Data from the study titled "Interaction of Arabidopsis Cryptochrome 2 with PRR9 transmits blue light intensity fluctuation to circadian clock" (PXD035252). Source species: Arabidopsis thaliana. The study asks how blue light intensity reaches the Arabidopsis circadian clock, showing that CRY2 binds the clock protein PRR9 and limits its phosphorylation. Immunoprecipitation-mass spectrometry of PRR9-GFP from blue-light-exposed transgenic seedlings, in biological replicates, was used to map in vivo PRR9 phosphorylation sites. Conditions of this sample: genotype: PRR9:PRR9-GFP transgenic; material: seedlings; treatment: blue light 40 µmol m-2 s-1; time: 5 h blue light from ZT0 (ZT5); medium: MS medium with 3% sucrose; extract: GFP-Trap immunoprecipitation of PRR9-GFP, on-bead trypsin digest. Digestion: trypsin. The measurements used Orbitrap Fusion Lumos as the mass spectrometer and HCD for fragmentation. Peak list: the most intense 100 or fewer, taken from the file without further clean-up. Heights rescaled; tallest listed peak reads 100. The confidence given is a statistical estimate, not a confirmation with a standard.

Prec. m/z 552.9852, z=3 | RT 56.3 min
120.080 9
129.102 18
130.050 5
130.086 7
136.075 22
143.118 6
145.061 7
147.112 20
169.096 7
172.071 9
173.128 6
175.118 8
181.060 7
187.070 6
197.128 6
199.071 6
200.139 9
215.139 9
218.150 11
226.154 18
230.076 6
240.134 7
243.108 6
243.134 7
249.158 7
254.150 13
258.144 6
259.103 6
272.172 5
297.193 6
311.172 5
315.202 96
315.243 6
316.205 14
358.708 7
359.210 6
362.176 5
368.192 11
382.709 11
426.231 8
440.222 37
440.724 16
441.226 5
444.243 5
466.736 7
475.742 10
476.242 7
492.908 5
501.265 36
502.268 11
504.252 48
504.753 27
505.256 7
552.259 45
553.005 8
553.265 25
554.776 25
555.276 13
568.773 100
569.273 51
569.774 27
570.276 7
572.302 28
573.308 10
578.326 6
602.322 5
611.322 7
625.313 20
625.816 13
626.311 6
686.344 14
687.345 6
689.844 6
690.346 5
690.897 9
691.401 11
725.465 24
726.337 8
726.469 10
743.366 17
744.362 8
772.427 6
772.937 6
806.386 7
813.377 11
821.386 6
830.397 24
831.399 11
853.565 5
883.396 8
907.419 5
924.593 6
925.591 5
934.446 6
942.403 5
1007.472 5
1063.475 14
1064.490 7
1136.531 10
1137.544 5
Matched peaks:
ion	m/z
y1	175.118
y7	725.465
y8	853.565
y9	924.593
y13^2+	690.897
y14^2+	772.427
b8^2+	466.736
a2	249.158
immonium Y	136.075
y13^2+ iso1	691.401
y7 iso1	726.469
y9 iso1	925.591
Peptide call: IYGD(+57.02)QVAKPGAIIVR
Conf.: 0.35
Also possible: anything else (confidence 0.65)
Measured neutral mass: 1655.934 Da